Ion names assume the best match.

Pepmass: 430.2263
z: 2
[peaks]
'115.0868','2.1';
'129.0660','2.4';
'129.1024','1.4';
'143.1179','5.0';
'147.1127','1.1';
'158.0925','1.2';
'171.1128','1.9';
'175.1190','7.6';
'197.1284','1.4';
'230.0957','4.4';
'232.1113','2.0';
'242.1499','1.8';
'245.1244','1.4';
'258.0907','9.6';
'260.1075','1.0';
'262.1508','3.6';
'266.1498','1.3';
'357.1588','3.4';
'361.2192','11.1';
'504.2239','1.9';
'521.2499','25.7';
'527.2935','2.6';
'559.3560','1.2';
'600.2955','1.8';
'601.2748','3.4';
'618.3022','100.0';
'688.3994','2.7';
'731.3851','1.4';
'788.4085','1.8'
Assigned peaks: b2 at 129.0660, internal GL-28 at 143.1179, y1-17 at 158.0925, internal GL at 171.1128, y1 at 175.1190, internal PC[+57.0215]-28 at 230.0957, internal C[+57.0215]V-28 at 232.1113, b3 at 242.1499, y2-17 at 245.1244, internal PC[+57.0215] at 258.0907, internal C[+57.0215]V at 260.1075, y2 at 262.1508, internal PC[+57.0215]V at 357.1588, y3 at 361.2192, y4-17 at 504.2239, y4 at 521.2499, y5-18 at 600.2955, y5-17 at 601.2748, y5 at 618.3022, y6 at 731.3851, y7 at 788.4085
Candidate: AGLPC[+57.0215]VSR [0.99]
PTMs: carbamidomethylation on C5
Error: -0.1 ppm
Matched intensity: 93%
Backbone bonds with an ion: 7 of 7
Precursor neutral mass: 858.438 Da

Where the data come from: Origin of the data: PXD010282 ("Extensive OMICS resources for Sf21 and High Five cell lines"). Species listed for the study: Spodoptera frugiperda and Trichoplusia ni. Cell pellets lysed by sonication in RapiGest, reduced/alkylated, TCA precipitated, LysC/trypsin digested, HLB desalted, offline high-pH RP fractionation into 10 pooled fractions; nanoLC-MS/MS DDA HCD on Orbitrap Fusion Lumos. Sample details: strain: Sf21; material: cells; extract: tryptic peptides, high pH reversed-phase prefractionated; method: MaxQuant Andromeda peak list, HCD FTMS. Proteins were subjected to digestion with trypsin. Multiply charged fragments may be listed at their singly charged m/z, since the data were charge-deconvoluted.